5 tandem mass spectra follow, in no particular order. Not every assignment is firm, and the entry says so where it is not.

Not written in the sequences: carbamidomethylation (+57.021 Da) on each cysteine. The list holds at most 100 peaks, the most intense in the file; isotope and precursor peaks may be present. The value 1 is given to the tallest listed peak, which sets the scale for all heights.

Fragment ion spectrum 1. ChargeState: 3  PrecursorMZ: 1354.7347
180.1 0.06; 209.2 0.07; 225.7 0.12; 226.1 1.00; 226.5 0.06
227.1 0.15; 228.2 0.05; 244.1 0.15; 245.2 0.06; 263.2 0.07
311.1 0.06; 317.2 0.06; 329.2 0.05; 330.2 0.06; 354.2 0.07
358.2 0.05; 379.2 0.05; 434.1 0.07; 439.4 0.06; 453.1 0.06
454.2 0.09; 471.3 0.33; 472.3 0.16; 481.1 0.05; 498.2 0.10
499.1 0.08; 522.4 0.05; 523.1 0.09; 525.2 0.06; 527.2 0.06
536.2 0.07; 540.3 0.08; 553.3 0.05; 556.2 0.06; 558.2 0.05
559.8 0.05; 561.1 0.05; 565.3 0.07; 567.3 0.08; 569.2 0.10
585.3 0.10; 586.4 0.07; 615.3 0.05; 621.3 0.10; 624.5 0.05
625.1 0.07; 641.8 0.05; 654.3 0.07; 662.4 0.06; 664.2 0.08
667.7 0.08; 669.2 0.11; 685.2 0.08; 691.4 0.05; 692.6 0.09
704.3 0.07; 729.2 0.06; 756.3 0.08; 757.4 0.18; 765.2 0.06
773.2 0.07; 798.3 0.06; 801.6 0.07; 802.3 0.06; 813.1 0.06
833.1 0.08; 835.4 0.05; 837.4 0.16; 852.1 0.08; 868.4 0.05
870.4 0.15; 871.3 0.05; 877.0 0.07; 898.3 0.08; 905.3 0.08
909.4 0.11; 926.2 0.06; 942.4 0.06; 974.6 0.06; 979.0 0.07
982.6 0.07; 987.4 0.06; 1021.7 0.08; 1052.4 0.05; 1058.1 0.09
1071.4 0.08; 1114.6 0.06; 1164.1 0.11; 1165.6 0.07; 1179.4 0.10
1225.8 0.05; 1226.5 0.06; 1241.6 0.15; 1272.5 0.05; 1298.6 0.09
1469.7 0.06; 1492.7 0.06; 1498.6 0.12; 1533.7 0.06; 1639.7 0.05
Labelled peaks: [(757.4, "y7"), (1272.5, "y12"), (1179.4, "y23++"), (756.3, "b7"), (244.1, "y2-H2O"), (454.2, "y4-H2O"), (471.3, "b9++ or a5")]
Proposed peptides:
1. VKVGDWAIAVGNPLGLDNTVTLGIVSSLNRASSEVGIPDK 60%
2. other 40%

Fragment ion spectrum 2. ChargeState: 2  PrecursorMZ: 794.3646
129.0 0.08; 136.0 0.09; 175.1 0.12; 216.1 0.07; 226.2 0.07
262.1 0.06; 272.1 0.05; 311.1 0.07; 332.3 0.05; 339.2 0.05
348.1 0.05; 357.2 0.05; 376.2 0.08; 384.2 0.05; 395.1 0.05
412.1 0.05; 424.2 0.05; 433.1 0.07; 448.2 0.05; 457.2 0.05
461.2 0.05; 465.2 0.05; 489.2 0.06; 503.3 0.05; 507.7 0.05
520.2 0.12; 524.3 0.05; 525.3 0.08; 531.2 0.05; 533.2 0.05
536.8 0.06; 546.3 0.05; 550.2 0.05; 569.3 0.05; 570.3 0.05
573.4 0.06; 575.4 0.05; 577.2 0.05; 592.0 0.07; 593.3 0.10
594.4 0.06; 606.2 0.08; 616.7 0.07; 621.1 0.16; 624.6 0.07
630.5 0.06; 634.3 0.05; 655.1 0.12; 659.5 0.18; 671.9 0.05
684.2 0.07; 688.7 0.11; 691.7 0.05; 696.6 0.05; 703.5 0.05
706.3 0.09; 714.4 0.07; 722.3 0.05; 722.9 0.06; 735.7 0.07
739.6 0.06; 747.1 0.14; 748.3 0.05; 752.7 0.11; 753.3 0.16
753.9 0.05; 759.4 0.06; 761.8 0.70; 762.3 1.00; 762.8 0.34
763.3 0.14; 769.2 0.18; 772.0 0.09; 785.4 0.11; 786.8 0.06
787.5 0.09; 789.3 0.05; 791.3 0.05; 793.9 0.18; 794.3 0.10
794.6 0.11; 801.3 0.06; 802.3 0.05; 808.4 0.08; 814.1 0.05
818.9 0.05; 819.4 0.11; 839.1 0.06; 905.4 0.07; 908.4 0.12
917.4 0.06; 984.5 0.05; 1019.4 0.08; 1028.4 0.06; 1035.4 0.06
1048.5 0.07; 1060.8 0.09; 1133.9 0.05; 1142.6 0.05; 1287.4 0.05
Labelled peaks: -
Proposed peptides: not identified

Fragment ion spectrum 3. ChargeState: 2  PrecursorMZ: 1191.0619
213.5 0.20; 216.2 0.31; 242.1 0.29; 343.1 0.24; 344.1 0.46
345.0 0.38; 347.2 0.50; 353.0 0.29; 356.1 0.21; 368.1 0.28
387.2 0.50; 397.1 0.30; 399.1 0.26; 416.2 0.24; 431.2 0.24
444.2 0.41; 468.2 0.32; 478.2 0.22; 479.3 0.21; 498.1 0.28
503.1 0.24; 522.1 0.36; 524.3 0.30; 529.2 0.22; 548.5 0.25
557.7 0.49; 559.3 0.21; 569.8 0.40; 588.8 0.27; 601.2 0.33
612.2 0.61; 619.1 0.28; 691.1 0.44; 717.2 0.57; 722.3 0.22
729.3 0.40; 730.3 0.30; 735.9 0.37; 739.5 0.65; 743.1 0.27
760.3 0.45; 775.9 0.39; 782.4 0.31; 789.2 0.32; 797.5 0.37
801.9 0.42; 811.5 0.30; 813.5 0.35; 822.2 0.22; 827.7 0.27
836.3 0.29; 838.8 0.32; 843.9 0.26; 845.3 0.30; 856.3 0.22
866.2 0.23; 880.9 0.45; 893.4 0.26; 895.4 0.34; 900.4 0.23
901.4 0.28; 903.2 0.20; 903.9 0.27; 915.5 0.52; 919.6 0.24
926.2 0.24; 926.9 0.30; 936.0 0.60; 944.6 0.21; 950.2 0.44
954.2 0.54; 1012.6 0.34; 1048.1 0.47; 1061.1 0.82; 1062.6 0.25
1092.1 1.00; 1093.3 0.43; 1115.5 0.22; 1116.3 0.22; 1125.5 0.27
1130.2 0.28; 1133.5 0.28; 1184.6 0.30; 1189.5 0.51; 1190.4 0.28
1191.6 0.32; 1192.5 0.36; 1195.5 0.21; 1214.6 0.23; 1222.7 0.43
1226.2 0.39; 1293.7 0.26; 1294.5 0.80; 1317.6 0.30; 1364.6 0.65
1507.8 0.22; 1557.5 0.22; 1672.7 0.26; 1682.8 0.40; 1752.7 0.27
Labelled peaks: [(347.2, "y3"), (919.6, "y8"), (1222.7, "y11"), (1293.7, "y12"), (1507.8, "y14"), (926.2, "y17++"), (216.2, "b2"), (444.2, "b4"), (901.4, "y8-H2O"), (856.3, "b8-H2O"), (416.2, "a4"), (503.1, "a5"), (612.2, "b6-H2O or y11++")]
Proposed peptides:
1. SQEVSVDETLATTTQTDVEAEK 45%
2. other 55%

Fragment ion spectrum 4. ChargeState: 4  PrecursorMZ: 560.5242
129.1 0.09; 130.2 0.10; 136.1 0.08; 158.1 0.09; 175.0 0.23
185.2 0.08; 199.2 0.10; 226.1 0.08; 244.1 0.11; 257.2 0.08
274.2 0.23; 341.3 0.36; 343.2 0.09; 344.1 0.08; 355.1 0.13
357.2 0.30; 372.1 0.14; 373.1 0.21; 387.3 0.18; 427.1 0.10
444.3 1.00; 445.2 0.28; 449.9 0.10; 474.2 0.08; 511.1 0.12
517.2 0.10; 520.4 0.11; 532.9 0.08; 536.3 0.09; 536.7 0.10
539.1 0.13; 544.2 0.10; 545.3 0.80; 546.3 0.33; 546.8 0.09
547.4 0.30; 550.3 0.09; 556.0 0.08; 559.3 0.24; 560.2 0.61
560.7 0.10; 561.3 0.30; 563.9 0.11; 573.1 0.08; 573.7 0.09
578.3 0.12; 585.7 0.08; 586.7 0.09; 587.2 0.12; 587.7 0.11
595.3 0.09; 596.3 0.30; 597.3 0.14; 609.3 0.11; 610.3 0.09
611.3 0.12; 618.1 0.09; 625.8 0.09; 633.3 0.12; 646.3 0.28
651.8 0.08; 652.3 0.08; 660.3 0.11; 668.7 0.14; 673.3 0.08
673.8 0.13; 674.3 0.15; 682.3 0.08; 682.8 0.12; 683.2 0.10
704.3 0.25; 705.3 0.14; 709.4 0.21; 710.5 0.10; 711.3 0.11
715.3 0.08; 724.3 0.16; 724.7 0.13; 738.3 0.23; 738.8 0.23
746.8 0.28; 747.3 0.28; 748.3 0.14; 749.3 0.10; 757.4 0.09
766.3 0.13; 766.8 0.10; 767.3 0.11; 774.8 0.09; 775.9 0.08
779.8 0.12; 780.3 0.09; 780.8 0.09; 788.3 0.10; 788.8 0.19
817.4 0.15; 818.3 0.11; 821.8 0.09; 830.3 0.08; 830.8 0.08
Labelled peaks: -
Proposed peptides: not identified

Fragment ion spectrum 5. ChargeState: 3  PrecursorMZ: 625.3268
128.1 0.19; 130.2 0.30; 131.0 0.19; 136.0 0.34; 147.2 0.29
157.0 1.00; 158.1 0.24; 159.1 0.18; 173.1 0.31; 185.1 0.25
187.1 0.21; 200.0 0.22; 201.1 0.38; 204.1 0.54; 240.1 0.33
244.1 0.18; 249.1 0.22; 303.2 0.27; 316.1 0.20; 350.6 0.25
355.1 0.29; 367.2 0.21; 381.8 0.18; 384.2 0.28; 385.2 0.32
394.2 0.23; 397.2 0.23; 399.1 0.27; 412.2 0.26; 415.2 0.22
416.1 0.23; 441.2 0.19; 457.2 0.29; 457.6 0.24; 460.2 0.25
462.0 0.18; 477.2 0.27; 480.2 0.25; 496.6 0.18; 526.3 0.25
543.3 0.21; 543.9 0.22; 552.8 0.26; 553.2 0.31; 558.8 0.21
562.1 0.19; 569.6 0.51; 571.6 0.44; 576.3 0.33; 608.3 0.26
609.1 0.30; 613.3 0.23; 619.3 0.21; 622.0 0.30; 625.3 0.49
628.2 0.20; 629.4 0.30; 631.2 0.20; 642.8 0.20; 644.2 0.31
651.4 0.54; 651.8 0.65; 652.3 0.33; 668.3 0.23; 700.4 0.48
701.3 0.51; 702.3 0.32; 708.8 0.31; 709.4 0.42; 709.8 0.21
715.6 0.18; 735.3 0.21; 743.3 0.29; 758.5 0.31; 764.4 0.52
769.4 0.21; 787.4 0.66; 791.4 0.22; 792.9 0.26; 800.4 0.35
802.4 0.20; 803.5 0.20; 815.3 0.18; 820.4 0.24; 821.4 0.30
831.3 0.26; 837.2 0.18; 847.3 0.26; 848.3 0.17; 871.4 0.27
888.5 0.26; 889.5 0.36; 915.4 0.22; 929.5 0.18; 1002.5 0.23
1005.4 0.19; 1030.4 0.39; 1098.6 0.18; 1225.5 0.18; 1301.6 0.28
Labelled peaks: -
Proposed peptides: unknown

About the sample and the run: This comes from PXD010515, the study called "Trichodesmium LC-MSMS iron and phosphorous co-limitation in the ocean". Species sampled: Trichodesmium erythraeum IMS101. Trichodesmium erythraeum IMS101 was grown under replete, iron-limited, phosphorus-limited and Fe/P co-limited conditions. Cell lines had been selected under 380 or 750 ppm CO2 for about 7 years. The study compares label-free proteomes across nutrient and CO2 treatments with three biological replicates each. The sample: strain: IMS101. Proteins were cut into peptides with trypsin. Analysis was carried out on Orbitrap Fusion. Expect fragment mass errors of up to 0.5 m/z.